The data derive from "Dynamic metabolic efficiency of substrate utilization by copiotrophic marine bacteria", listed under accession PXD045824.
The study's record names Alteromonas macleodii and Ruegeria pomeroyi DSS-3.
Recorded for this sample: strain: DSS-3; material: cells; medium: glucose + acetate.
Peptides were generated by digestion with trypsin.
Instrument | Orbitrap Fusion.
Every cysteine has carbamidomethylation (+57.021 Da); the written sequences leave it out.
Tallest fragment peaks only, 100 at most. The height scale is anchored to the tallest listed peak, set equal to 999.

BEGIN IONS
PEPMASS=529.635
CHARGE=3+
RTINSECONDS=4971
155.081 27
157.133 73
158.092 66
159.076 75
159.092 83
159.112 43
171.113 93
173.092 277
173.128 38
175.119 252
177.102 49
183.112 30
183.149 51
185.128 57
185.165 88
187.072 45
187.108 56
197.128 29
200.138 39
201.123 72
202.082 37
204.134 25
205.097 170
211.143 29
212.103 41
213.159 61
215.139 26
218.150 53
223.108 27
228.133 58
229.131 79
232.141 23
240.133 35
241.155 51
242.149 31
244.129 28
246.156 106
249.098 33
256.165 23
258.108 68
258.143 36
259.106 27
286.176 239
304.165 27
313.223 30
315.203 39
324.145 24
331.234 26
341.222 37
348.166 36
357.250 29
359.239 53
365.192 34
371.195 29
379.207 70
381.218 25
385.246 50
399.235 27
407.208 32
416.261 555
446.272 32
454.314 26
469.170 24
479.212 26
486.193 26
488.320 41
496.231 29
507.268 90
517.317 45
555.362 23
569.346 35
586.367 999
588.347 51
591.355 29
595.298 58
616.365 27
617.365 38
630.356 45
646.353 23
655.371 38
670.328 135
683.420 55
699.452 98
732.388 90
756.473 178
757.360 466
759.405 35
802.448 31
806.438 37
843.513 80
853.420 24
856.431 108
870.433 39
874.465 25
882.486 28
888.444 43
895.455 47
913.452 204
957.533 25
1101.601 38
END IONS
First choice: TAIVTGSNSGIGLGIAR - confident
Mods: none
Chemical formula: C67H119N21O23
Protein match: D-beta-hydroxybutyrate dehydrogenase (bdh-1, Q5LRR0)
Taxon: Ruegeria pomeroyi
Observed mass: 1585.883 Da
Residues the ladder does not order: T1-A2, G6-S9, G12-L13
Interpreted peaks: 175.119 [y1]; 246.156 [y2]; 359.239 [y3]; 416.261 [y4]; 586.367 [y6]; 699.452 [y7]; 756.473 [y8]; 1101.601 [y12]; 173.092 [b2]; 286.176 [b3]; 385.246 [b4]; 888.444 [b10]; 158.092 [y1-NH3]; 229.131 [y2-NH3]; 399.235 [y4-NH3]; 569.346 [y6-NH3]; 155.081 [b2-H2O]; 870.433 [b10-H2O]; 357.250 [a4]; 157.133 [int AI-CO]; 159.076 [int TG]; 171.113 [int GI]; 173.128 [int VT-CO]; 183.112 [int VT-H2O]; 185.128 [int AI]; 185.165 [int IV-CO]; 201.123 [int VT]; 202.082 [int SN]; 213.159 [int IV]; 228.133 [int GIG]; 240.133 [int VTG-H2O]; 242.149 [int GIA]; 258.143 [int VTG]; 259.106 [int GSN]
Likely co-fragmented peptide: QHVMVPYDELRVT, charge 3, m/z 529.60; its peaks: 365.192 [b3]; 488.320 [y4]; 496.231 [b4]; 595.298 [b5]; 617.365 [y5]; 732.388 [y6]; 895.455 [y7]